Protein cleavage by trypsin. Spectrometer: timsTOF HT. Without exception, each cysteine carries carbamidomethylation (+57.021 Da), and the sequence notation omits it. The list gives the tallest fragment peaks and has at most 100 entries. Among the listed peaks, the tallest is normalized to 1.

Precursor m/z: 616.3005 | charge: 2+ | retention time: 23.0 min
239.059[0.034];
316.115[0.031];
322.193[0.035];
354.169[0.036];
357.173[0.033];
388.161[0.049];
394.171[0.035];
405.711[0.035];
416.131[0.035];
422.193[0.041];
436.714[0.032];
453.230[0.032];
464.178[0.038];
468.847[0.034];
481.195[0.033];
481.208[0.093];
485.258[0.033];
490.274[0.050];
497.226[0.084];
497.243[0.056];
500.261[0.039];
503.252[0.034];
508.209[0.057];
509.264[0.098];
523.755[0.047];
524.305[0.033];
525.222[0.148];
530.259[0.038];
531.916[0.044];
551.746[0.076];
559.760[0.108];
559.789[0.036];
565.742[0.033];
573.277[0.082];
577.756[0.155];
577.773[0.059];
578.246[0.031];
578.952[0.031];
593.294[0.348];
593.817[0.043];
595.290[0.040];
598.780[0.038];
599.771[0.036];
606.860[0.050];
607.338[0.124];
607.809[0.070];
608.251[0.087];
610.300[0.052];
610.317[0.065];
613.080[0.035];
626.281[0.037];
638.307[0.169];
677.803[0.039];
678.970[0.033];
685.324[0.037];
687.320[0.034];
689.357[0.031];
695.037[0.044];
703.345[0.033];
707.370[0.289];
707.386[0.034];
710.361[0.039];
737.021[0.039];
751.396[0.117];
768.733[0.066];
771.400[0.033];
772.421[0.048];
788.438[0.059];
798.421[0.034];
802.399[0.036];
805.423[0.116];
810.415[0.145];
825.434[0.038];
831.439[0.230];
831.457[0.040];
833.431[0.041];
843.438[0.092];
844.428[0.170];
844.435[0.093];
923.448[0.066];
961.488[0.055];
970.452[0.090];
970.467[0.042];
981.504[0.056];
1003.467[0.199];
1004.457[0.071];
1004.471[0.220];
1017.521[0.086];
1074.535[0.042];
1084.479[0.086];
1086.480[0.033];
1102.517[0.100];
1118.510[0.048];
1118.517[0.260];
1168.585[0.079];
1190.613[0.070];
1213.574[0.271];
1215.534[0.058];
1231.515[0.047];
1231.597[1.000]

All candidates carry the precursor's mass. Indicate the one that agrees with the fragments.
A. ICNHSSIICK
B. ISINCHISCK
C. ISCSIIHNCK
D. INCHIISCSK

Final answer: D, INCHIISCSK.

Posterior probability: 0.99
Annotated peaks: 388.161: b3, 394.171: y3, 464.178: y4-NH3, 481.208: y4, 497.226: a4, 525.222: b4, 559.760: y9++, 610.317: a5, 638.307: b5, 689.357: y6-H2O, 707.370: y6, 751.396: b6, 844.435: y7, 1004.471: y8, 1118.510: y9, 1231.597: precursor